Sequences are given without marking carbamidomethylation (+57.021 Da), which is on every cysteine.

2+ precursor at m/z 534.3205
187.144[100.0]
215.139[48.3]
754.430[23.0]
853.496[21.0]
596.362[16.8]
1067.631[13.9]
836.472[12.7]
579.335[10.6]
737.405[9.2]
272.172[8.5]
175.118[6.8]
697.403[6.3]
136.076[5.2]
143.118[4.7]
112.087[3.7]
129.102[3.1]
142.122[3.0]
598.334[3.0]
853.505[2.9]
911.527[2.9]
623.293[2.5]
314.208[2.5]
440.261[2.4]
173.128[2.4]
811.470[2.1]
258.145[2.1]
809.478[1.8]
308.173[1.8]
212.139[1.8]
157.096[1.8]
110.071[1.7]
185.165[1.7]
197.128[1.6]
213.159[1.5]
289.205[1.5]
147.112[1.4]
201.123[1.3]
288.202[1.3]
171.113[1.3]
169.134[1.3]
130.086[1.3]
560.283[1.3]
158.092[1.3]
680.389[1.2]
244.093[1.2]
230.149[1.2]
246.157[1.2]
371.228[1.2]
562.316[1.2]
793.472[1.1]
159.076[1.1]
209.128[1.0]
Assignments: [(112.09, "imm. R-17"), (129.10, "int VG-28"), (157.10, "int VG"), (158.09, "y1-17"), (159.08, "int GT"), (175.12, "y1"), (185.17, "int IV-28"), (187.14, "a2"), (197.13, "b2-18"), (213.16, "int IV"), (215.14, "b2"), (258.15, "int VGT"), (272.17, "y2"), (314.21, "b3"), (371.23, "b4"), (579.34, "y5-17"), (596.36, "y5"), (680.39, "y6-17"), (697.40, "y6"), (737.41, "y7-17"), (754.43, "y7"), (836.47, "y8-17"), (853.50, "y8"), (1067.63, "prec")]
Shortlist:
1. TIVGTPARPR (almost certain)
Theoretical neutral mass: 1066.6247 Da
Precursor mass error: +1.6 ppm
Share of listed intensity explained: 84%
Cleavages seen: 6 of 9
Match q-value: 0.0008
Source protein: Large ribosomal subunit protein uL18 (rplR, Q31L22)
Location: 19-28
Protein's organism: Synechococcus elongatus

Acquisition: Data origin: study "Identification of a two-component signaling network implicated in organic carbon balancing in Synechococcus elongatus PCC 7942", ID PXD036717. The sample was sourced from Synechococcus elongatus PCC 7942 = FACHB-805. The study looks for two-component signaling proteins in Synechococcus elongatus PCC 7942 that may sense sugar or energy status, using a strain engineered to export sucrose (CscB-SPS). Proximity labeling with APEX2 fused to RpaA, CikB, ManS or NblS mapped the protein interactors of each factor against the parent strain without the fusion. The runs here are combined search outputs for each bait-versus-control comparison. The sample: strain: PCC 7942; material: cells; genotype: sucrose export strain (CscB-SPS); extract: streptavidin-enriched biotinylated proteins; comparison: ManS-APEX2 bait versus parent strain without fusion. Protease: trypsin. MS used: Q Exactive. Peaks come from MaxQuant's processed lists, in which most multiply charged fragments are given as 1+.